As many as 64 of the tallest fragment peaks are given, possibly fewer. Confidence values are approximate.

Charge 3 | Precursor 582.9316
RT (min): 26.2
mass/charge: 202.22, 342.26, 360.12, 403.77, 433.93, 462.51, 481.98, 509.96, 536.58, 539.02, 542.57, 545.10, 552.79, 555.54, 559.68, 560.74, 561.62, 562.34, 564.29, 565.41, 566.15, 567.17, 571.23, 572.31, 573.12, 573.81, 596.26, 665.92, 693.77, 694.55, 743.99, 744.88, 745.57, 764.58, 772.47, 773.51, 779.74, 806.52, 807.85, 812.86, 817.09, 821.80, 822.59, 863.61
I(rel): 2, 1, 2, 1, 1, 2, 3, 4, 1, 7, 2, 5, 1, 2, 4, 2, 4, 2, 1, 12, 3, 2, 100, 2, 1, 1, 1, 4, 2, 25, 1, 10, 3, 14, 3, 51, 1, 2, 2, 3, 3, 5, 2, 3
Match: NSGTGC(pam)GHVGPINC(cam)FR (confidence 0.70)
Measured neutral mass: 1745.773 Da
Assignments:
mz,ion
773.51,y(14)^2+
694.55,y(12)^2+
764.58,y(14)-18^2+
744.88,y(13)^2+
665.92,y(11)^2+
481.98,y(8)^2+
817.09,y(15)^2+
863.61,y(7)
806.52,y(6)
202.22,b(2)

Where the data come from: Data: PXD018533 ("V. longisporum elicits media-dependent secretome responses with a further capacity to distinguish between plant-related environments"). Sample species: Verticillium longisporum. The study compares the secreted proteins (exoproteome) of the vascular plant pathogen Verticillium longisporum grown in different media, including non-plant media, pectin-rich simulated xylem medium and xylem sap extracted from Brassica napus. Pre-grown mycelium was shifted into each medium for four days, and supernatant proteins were analysed by gel-based label-free LC-MS/MS. Cleaved with trypsin. These are CID spectra acquired on LTQ Orbitrap Velos. Fragment tolerance: 0.5 m/z.